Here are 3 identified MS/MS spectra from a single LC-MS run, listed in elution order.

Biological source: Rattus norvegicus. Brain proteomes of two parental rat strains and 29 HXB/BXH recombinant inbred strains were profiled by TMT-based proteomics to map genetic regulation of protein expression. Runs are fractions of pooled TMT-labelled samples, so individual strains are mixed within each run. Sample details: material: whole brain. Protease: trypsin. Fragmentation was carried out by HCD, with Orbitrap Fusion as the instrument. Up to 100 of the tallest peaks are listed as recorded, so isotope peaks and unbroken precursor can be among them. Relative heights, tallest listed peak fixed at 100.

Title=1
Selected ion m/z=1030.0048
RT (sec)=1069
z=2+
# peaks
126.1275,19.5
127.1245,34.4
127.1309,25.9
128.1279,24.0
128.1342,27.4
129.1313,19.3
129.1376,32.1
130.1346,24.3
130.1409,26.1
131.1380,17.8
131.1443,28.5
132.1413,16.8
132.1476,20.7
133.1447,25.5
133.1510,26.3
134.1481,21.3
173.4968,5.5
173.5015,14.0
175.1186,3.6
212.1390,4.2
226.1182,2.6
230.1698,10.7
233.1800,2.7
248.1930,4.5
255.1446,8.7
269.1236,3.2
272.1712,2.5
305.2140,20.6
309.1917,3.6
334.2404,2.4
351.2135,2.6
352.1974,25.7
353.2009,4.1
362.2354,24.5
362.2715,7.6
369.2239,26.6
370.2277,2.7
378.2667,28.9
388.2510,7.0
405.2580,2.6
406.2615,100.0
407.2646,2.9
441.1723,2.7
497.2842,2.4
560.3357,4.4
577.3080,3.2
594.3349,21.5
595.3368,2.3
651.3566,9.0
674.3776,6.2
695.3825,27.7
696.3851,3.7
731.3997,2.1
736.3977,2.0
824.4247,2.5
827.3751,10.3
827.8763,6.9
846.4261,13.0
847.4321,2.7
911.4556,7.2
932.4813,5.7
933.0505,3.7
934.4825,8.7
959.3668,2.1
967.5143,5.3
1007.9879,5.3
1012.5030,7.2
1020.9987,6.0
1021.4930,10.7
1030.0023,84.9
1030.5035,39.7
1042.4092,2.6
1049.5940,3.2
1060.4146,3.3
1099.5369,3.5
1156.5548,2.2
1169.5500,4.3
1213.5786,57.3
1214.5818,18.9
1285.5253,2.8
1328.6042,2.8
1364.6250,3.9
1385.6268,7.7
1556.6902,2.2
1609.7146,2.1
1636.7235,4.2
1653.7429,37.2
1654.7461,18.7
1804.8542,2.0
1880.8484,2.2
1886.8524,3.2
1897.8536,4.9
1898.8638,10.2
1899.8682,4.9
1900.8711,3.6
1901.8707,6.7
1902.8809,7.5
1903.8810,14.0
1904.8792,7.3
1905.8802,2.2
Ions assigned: 406.2615: b1, 1030.0023: prec^2, 1213.5786: y12, 1030.5035: prec^2 iso1, 1653.7429: y17, 127.1245: reporter ion, 129.1376: reporter ion, 378.2667: a1, 131.1443: reporter ion, 695.3825: y6, 128.1342: reporter ion, 369.2239: y3, 133.1510: reporter ion, 130.1409: reporter ion, 127.1309: reporter ion, 352.1974: y3-NH3, 133.1447: reporter ion, 130.1346: reporter ion, 128.1279: reporter ion, 594.3349: y5, 134.1481: reporter ion, 132.1476: reporter ion, 305.2140: intact tag, 126.1275: reporter ion, 129.1313: reporter ion, 1214.5818: y12 iso1, 1654.7461: y17 iso1, 131.1380: reporter ion, 132.1413: reporter ion, 846.4261: b6, 1021.4930: prec-NH3^2, 827.3751: y17^2, 255.1446: y2-NH3, 1385.6268: y14, 911.4556: y8, 1012.5030: y9, 827.8763: y17^2 iso1, 674.3776: b4, 1020.9987: prec-H2O^2, 560.3357: b3, 1636.7235: y17-NH3, 353.2009: y3-NH3 iso1, 1364.6250: b12, 696.3851: y6 iso1, 175.1186: y1, 1099.5369: y10, 577.3080: y5-NH3, 269.1236: internal-PGN, 407.2646: b1 iso1, 1328.6042: y13, 441.1723: internal-PGNGD, 847.4321: b6 iso1, 370.2277: y3 iso1, 351.2135: y3-H2O, 226.1182: internal-PQ, 272.1712: y2, 824.4247: y7, 497.2842: y4, 595.3368: y5 iso1, 1156.5548: y11, 1556.6902: y16, 731.3997: b5
Best candidate: (tmtpro)-TPGNGDGGSTSETPQPPR
Est. probability: 0.99
Cleavages seen: 17 of 17

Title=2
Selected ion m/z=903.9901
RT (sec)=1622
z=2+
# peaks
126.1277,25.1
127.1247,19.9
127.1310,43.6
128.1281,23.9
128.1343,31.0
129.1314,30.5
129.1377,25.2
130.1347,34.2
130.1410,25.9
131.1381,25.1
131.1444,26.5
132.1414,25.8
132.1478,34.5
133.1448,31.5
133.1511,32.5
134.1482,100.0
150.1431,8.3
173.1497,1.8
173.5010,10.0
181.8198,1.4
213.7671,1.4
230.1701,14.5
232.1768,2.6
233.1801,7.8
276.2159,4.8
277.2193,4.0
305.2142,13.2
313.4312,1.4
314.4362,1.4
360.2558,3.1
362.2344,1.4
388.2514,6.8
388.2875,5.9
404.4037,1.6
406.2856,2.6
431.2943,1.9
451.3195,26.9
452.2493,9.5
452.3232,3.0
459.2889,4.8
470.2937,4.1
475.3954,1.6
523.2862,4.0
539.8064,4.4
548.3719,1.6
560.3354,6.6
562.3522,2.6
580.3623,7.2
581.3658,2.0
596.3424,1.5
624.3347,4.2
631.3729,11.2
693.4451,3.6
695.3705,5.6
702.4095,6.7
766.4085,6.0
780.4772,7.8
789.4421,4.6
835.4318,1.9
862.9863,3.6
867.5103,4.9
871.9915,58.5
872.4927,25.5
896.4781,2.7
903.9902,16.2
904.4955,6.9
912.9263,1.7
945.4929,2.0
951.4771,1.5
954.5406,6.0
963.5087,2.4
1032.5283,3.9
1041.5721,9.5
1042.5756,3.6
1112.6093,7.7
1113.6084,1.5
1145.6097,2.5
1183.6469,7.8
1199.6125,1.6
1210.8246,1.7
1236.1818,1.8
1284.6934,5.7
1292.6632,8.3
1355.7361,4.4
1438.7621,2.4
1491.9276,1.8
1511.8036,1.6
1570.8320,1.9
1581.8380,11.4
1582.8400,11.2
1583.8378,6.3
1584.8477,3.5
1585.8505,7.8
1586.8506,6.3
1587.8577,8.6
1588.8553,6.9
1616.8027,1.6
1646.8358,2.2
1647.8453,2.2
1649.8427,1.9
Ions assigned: 134.1482: reporter ion, 871.9915: prec-CH4SO^2, 127.1310: reporter ion, 132.1478: reporter ion, 130.1347: reporter ion, 133.1511: reporter ion, 133.1448: reporter ion, 128.1343: reporter ion, 129.1314: reporter ion, 451.3195: y1, 131.1444: reporter ion, 130.1410: reporter ion, 132.1414: reporter ion, 872.4927: prec-CH4SO^2 iso1, 129.1377: reporter ion, 126.1277: reporter ion, 131.1381: reporter ion, 128.1281: reporter ion, 127.1247: reporter ion, 903.9902: prec^2, 305.2142: intact tag, 631.3729: b4-CH4SO, 1041.5721: y7, 452.2493: b1, 1292.6632: b11-CH4SO, 1183.6469: y9, 780.4772: y4, 1112.6093: y8, 580.3623: y2, 904.4955: prec^2 iso1, 702.4095: b5-CH4SO, 560.3354: b3-CH4SO, 766.4085: b5, 954.5406: y6, 1284.6934: y10, 695.3705: b4, 867.5103: y5, 459.2889: b2-CH4SO, 789.4421: b6-CH4SO, 1355.7361: y11, 624.3347: b3, 523.2862: b2, 693.4451: y3, 1042.5756: y7 iso1, 452.3232: y1 iso1, 562.3522: y2-H2O, 963.5087: b8-CH4SO, 581.3658: y2 iso1, 835.4318: b6-H2O, 596.3424: a3, 1113.6084: y8 iso1
Best candidate: (tmtpro)-M(ox)ATAASSSSLEK(tmtpro)
Est. probability: 0.99
Cleavages seen: 11 of 11

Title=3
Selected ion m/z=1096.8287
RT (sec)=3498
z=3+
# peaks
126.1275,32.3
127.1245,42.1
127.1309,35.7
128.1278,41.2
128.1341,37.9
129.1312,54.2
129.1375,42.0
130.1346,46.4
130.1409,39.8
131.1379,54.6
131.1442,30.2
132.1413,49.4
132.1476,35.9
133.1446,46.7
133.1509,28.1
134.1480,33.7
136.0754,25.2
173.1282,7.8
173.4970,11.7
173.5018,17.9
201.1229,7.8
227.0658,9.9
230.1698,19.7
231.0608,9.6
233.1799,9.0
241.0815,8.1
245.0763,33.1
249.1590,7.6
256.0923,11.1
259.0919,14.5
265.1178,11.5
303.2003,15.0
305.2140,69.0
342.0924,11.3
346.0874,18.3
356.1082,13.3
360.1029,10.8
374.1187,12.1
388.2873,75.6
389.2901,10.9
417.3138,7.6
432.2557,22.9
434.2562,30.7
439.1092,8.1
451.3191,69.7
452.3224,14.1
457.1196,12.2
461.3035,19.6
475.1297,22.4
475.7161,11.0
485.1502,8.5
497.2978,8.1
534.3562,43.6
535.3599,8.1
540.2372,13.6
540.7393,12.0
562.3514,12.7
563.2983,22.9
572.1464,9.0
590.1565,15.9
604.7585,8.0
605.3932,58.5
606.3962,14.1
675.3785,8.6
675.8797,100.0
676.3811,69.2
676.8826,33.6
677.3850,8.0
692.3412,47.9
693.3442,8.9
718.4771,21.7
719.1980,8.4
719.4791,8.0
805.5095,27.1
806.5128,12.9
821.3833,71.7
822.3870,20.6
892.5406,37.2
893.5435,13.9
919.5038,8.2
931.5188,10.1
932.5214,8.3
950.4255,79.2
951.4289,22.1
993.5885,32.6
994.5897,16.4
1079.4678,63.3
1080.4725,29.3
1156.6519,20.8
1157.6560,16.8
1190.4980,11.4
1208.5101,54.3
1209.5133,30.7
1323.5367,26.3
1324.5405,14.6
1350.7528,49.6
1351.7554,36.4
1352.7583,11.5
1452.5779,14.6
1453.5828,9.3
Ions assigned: 950.4255: b5, 821.3833: b4, 451.3191: y1, 305.2140: intact tag, 1079.4678: b6, 605.3932: y3-CH4SO, 131.1379: reporter ion, 1208.5101: b7, 129.1312: reporter ion, 132.1413: reporter ion, 692.3412: b3, 133.1446: reporter ion, 130.1346: reporter ion, 534.3562: y2-CH4SO, 127.1245: reporter ion, 129.1375: reporter ion, 128.1278: reporter ion, 130.1409: reporter ion, 128.1341: reporter ion, 892.5406: y6-CH4SO, 132.1476: reporter ion, 127.1309: reporter ion, 134.1480: reporter ion, 993.5885: y7-CH4SO, 126.1275: reporter ion, 434.2562: b1, 1209.5133: b7 iso1, 131.1442: reporter ion, 1080.4725: b6 iso1, 133.1509: reporter ion, 805.5095: y5-CH4SO, 1323.5367: b8, 136.0754: imm. Y, 563.2983: b2, 475.1297: internal-DEDD, 951.4289: b5 iso1, 718.4771: y4-CH4SO, 1156.6519: y8-CH4SO, 822.3870: b4 iso1, 346.0874: internal-DDD, 1157.6560: y8-CH4SO iso1, 994.5897: y7-CH4SO iso1, 1324.5405: b8 iso1, 1452.5779: b9, 606.3962: y3-CH4SO iso1, 452.3224: y1 iso1, 893.5435: y6-CH4SO iso1, 356.1082: internal-EED-H2O, 806.5128: y5-CH4SO iso1, 374.1187: internal-EED, 1190.4980: b7-H2O, 342.0924: internal-DED-H2O, 360.1029: internal-DED, 1453.5828: b9 iso1, 693.3442: b3 iso1, 535.3599: y2-CH4SO iso1, 719.4791: y4-CH4SO iso1
Best candidate: (tmtpro)-EEEEEEEDEDDDASLYTSSLAM(ox)K(tmtpro)
Est. probability: 0.99
Cleavages seen: 10 of 22